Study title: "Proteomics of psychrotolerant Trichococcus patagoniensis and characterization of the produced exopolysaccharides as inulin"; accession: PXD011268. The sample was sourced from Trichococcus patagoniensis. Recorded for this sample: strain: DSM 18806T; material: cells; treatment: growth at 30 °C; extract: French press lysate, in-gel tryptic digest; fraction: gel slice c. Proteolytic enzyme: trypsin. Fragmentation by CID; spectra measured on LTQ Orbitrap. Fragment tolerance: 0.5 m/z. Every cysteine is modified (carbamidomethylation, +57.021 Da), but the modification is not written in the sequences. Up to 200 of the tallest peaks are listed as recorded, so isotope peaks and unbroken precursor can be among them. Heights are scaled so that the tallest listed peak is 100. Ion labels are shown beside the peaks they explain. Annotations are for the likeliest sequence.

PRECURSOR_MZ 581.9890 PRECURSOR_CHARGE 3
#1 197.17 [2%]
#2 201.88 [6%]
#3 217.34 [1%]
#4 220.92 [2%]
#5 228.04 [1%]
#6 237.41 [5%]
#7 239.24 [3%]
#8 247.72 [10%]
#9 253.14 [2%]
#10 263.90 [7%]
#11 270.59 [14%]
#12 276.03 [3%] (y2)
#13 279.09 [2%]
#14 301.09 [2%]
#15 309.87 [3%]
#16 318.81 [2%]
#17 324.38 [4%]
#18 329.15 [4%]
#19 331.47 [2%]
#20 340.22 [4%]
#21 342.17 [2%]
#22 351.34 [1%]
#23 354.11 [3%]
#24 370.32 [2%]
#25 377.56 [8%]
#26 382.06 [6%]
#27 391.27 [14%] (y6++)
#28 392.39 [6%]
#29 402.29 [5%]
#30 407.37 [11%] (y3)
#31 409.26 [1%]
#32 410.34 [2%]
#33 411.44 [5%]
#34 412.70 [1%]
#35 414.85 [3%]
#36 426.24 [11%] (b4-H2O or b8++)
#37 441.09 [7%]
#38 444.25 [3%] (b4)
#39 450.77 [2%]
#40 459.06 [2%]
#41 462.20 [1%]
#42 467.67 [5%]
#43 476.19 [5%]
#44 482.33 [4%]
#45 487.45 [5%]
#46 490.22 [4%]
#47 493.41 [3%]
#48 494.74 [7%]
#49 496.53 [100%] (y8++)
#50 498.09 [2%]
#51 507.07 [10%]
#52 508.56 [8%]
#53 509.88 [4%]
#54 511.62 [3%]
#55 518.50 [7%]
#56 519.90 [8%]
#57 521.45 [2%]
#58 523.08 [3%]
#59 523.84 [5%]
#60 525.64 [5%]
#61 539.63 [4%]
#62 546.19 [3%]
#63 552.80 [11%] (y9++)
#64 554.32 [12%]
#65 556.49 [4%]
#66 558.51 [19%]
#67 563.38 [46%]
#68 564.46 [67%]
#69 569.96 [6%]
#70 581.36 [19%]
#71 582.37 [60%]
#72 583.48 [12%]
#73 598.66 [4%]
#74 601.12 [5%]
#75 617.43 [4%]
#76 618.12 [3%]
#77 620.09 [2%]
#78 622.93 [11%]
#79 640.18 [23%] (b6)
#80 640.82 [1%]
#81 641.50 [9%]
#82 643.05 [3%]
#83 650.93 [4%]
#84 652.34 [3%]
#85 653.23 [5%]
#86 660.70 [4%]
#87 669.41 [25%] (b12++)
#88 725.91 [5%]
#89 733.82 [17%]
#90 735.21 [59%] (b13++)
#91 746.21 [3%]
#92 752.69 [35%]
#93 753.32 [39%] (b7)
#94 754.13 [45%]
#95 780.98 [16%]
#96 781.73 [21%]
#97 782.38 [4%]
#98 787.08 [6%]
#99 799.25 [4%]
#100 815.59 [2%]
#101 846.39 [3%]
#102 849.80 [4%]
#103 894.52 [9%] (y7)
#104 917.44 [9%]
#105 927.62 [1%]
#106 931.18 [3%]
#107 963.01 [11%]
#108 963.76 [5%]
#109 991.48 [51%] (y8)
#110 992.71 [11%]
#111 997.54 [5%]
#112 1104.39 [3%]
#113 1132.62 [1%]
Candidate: LGSWPVLPIFQVMEK
Confidence: 0.99
Could also be: n/a
PTMs: none; Calculated mass: 1742.9429 Da; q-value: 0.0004; Order not fixed by the main ion series: L1-W4, P5-V6, F10-V12, E14-K15